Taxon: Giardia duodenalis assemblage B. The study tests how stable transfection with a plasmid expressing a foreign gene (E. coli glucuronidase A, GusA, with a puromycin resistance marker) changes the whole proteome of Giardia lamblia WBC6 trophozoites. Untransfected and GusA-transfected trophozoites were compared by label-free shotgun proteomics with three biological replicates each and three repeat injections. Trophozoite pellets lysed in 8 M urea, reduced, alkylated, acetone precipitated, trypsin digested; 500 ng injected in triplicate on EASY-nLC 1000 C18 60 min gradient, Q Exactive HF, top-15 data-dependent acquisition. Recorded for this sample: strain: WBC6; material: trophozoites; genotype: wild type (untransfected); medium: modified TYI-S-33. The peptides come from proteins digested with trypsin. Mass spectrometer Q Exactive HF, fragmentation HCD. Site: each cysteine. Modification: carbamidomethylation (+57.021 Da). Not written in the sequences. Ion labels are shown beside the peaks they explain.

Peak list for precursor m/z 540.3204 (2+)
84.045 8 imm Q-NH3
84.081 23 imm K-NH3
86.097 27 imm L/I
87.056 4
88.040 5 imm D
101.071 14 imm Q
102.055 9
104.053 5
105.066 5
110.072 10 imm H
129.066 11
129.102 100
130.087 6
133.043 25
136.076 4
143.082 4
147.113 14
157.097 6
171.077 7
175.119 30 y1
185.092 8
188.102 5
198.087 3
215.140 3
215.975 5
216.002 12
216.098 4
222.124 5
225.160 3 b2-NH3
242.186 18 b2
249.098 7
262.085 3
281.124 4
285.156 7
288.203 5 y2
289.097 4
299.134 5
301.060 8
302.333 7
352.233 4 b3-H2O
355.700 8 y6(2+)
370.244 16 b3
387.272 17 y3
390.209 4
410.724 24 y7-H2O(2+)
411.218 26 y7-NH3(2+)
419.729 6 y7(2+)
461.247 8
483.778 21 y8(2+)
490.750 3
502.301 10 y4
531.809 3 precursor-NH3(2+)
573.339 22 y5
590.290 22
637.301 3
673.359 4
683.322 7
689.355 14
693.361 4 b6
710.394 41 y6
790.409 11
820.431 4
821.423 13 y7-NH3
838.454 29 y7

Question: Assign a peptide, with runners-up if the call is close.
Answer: LKQHADVIR [very strong, 99%]